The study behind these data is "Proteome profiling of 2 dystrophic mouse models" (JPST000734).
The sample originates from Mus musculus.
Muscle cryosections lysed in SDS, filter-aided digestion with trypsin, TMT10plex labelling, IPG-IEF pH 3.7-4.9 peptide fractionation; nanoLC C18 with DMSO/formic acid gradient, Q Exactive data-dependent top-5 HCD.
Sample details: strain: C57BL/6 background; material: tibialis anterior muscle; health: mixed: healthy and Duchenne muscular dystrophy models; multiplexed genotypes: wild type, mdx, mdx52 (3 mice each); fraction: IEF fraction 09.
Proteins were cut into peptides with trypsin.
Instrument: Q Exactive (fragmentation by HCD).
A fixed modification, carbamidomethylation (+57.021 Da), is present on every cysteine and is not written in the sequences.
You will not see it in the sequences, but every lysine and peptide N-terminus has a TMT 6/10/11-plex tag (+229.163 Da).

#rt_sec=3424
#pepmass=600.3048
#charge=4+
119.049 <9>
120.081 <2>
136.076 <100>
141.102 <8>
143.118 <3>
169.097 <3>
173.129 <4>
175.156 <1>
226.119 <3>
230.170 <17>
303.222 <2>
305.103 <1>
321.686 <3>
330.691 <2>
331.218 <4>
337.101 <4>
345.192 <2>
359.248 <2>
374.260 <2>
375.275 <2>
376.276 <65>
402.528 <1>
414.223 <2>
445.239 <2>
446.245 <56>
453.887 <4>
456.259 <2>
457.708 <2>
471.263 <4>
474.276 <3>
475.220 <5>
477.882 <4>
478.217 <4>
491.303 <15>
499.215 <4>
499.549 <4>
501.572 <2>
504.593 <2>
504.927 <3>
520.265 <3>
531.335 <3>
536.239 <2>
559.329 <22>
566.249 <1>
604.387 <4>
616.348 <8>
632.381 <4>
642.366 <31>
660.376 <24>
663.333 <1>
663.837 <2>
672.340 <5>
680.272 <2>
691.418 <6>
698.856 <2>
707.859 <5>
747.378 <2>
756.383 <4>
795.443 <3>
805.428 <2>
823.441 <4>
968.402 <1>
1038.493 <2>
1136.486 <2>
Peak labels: 376.28 = y(1) +K, 491.30 = y(2) +D, 604.39 = y(3) +I, 691.42 = y(4) +S, 331.22 = b(1) +T, 446.25 = b(2) +D, 559.33 = b(3) +I, 660.38 = b(4) +T, 823.44 = b(5) +Y, 359.25 = y(1)-NH3, 474.28 = y(2)-NH3, 520.27 = y(7)-NH3++, 642.37 = b(4)-H2O, 805.43 = b(5)-H2O, 303.22 = a(1), 531.34 = a(3), 632.38 = a(4), 795.44 = a(5), 141.10 = internal PA-CO, 169.10 = internal PA, 226.12 = internal PAG, 120.08 = imm F, 136.08 = imm Y, 230.17 = whole tag
Likeliest peptide: TDITYPAGFM(+15.99)DVISIDK and a calcium ion in place of two protons (+37.947 Da), position not fixed by the fragments
Est. probability: 70%
Other candidates: TDITYP(+15.99)AGFMDVISIDK with a calcium ion in place of two protons (+37.947 Da) (unlocalised) (prob. 15%)
The fragments leave the site open.
Organism: Mus musculus